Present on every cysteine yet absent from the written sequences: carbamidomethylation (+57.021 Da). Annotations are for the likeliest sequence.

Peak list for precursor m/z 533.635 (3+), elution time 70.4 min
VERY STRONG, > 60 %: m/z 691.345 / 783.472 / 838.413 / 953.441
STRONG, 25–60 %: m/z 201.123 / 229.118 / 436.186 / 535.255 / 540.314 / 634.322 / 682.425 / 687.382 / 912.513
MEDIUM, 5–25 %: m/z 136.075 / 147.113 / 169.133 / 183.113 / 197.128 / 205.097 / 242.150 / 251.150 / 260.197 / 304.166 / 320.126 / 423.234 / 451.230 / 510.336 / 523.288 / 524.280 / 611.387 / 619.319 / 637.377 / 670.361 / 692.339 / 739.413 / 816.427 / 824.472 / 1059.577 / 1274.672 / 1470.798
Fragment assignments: 147.113: y1; 260.197: y2; 423.234: int(ATHL); 510.336: y4; 523.288: b5-NH3; 540.314: b5; 611.387: y5; 682.425: y6; 687.382: b6; 783.472: y7; 816.427: b7; 912.513: y8; 1059.577: y9; 1274.672: y11; 1470.798: y13
Possible peptides:
- KPVTNFETATHLLK	99%
Share of listed intensity explained: 36%; Bond coverage: 10 of 13; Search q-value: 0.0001; Stretches of unproven order: P2-V3, T4-N5, H11-L12
Another precursor seems to contribute: LDFGVVCEK/2 at m/z 533.77, with 229.118: b2; 436.186: y3; 535.255: y4; 634.322: y5; 691.345: y6; 838.413: y7; 953.441: y8

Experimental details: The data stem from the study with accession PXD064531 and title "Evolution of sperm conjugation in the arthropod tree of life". Sample details: organism: Cuerna striata; material: spermatostyles (pooled from several males); extract: SDS-PAGE gel slice, in-gel tryptic digest; fraction: gel slice 3. enzyme=trypsin. Instrument of acquisition: Orbitrap Fusion Lumos.